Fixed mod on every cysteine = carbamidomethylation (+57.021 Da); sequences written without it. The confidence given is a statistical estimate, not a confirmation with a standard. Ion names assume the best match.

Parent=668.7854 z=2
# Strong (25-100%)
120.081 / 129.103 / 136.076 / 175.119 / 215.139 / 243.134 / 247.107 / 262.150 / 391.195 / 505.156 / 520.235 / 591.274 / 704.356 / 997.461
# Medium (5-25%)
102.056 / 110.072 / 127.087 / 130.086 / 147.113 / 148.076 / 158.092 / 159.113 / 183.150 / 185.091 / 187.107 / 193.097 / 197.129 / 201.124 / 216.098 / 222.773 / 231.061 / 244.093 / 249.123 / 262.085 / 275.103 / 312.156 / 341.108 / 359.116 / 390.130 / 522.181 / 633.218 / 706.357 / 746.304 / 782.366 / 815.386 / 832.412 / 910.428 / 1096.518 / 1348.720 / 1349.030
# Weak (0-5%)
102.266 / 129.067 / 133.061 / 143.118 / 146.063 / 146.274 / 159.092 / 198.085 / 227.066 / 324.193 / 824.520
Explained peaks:
175.119 y1
262.150 y2
391.195 y3
520.235 y4
591.274 y5
704.356 y6
832.412 y7
275.103 b2
390.130 b3
505.156 b4
633.218 b5
746.304 b6
158.092 y1-NH3
815.386 y7-NH3
247.107 a2
216.098 int DQ-CO
231.061 int DD
244.093 int DQ
522.181 int YDDQ
102.056 imm. E
136.076 imm. Y
Best match: [Gln->pyro-Glu]-QYDDQLAEESR
How sure: very high
Not ruled out: none
Molecular formula: C55H81N15O24
Monoisotopic mass: 1335.5579 Da
Source protein: Septin-type G domain-containing protein (BJF96_g4810, A0A2J8DL80)
Location: 108-118
Measured neutral mass: 1335.556 Da
Order not fixed by the main ion series: Q1-Y2

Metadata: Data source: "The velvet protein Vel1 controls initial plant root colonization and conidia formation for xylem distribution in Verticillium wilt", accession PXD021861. The sample originates from Verticillium dahliae JR2. Recorded for this sample: strain: JR2; material: mycelium; medium: potato dextrose medium; time: 72 h growth; extract: GFP-Trap affinity pull-down. Cleaved with trypsin. For these measurements the instrument was Q Exactive HF. Fragments with a clear isotope pattern were recalculated as singly charged ions.